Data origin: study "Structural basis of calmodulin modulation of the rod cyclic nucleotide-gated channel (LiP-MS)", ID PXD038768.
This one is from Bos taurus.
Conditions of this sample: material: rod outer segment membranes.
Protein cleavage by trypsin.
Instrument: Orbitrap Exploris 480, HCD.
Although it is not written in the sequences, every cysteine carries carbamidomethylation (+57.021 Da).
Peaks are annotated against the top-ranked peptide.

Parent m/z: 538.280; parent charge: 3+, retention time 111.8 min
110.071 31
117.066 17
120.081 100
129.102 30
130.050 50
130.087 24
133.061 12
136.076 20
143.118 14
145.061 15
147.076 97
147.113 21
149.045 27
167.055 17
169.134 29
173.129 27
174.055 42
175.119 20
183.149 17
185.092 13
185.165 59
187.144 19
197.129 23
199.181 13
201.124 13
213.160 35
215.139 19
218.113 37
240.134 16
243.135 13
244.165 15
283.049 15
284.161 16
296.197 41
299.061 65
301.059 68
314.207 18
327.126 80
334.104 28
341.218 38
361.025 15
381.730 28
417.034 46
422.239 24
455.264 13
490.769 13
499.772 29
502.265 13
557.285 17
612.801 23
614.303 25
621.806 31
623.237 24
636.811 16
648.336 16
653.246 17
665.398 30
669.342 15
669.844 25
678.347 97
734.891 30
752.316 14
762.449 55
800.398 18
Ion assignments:
mz,ion
117.066,a2
129.102,y1-18
130.087,y1-17
145.061,b2
147.113,y1
240.134,b3-18
244.165,y2
296.197,internal VVP
314.207,internal SLL
341.218,y3
381.730,y7^2+
422.239,internal PPIN
455.264,y4
557.285,y10^2+
612.801,y11-18^2+
621.806,y11^2+
653.246,b6
665.398,y6
669.342,y12-18^2+
678.347,y12^2+
734.891,y13^2+
752.316,b7
762.449,y7
Best candidate: GSLLEDVVPPINPPK, carrying a calcium ion in place of two protons (+37.947 Da) at an undetermined site
ID confidence: very likely, 90%
Precursor neutral mass: 1611.818 Da